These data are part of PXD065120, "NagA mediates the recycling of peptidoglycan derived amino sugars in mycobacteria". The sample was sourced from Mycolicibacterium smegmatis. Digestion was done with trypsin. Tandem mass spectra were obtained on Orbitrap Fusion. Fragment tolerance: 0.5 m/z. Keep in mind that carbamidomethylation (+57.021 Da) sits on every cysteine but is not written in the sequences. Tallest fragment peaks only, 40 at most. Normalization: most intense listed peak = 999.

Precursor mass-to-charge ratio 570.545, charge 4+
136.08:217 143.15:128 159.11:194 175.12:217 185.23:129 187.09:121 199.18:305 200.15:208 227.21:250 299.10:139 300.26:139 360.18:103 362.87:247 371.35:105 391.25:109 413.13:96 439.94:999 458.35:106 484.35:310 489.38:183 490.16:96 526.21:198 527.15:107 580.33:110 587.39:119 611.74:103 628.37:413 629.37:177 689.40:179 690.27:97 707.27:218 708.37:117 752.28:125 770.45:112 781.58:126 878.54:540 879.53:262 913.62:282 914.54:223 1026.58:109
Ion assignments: 136.08 = Y immonium, 175.12 = y1, 362.87 = y6 2+, 391.25 = y7 2+, 439.94 = y8 2+, 458.35 = y4, 489.38 = y9 2+, 526.21 = b4-H2O, 587.39 = y5, 707.27 = b5, 708.37 = b5 13C, 781.58 = y7, 878.54 = y8, 879.53 = y8 13C
Putative peptide: EYNHYPLSVQAVPGHELGLR (90%)
PTMs: none | Cleavages seen: 8 of 19 | Precursor neutral mass: 2278.151 Da | Residues whose order the peaks leave open: E1-Y5, P6-A11, L17-L19